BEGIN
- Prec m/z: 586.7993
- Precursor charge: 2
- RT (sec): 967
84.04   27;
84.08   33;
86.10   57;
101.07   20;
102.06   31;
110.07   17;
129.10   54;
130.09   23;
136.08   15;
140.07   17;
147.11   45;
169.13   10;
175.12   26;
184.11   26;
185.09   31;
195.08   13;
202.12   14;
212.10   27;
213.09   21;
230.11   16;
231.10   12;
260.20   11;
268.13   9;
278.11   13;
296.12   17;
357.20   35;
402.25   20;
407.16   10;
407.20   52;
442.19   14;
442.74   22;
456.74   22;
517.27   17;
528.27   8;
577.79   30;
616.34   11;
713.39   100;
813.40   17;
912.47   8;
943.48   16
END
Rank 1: QTTEPVDNLR
Certainty: 0.99
Molecular formula: C48H81N15O19 | Mass error: +0.6 ppm | Explained intensity: 51% | Organism: Aliivibrio salmonicida | Order not shown by the fragments: Q1-T2, T3-E4, N8-L9
Peak identities: 84.04 imm. E-H2O, 86.10 imm. L/I, 101.07 a1, 102.06 imm. E, 175.12 y1, 202.12 a2, 212.10 b2-H2O, 213.09 b2-NH3, 230.11 b2, 231.10 TE internal, 357.20 y6²⁺, 402.25 y3, 442.19 b4-H2O, 517.27 y4, 577.79 precursor-H2O²⁺, 616.34 y5, 713.39 y6, 943.48 y8

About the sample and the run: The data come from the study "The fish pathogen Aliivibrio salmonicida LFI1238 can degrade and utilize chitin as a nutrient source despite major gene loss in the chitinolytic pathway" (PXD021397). The sample is from Aliivibrio salmonicida LFI1238. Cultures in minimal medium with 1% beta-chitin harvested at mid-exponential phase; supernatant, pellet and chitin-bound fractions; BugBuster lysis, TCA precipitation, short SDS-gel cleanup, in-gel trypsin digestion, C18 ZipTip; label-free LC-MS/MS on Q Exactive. The sample: strain: LFI1238; medium: minimal medium with 1% beta-chitin as sole carbon source; time: mid-exponential phase. Enzyme used for proteolysis: trypsin. Run on Q Exactive, fragmented with HCD.